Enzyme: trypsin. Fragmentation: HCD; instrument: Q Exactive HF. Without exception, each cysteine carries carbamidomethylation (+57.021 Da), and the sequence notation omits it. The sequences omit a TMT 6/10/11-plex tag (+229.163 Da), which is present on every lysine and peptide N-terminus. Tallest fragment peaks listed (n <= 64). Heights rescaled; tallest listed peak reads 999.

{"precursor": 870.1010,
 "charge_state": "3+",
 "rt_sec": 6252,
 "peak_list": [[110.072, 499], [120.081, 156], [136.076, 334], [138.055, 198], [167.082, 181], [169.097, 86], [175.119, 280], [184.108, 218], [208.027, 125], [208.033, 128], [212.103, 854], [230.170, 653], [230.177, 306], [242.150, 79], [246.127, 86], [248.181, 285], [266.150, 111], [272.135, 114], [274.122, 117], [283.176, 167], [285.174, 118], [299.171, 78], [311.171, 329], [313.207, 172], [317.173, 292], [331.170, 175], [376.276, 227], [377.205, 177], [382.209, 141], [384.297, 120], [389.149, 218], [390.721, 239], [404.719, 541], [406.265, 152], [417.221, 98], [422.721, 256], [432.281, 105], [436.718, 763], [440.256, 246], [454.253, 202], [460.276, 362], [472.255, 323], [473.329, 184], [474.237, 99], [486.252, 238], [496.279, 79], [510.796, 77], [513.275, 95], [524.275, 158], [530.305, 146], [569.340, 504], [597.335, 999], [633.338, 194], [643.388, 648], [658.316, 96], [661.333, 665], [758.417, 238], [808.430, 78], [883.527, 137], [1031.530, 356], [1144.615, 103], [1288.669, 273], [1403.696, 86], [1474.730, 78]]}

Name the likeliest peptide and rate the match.
M(+15.99)FHPNVYADGSICLDILQNR (0.99)

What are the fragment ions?
y1 = 175.119, y3 = 417.221, y4 = 530.305, y5 = 643.388, y6 = 758.417, y8 = 1031.530, y9 = 1144.615, y11 = 1288.669, y12 = 1403.696, y13 = 1474.730, b1 = 377.205, b2 = 524.275, b3 = 661.333, b3 2+ = 331.170, b5 2+ = 436.718, b6 2+ = 486.252, y2-NH3 = 272.135, y4-NH3 = 513.275, b2-CH4SO = 460.276, b3-CH4SO = 597.335, b5-CH4SO = 808.430, a2 = 496.279, a3 = 633.338, int(PNV) = 311.171, int(CLD) = 389.149, int(PNVY) = 474.237, imm(H) = 110.072, imm(F) = 120.081, imm(Y) = 136.076, intact tag = 230.170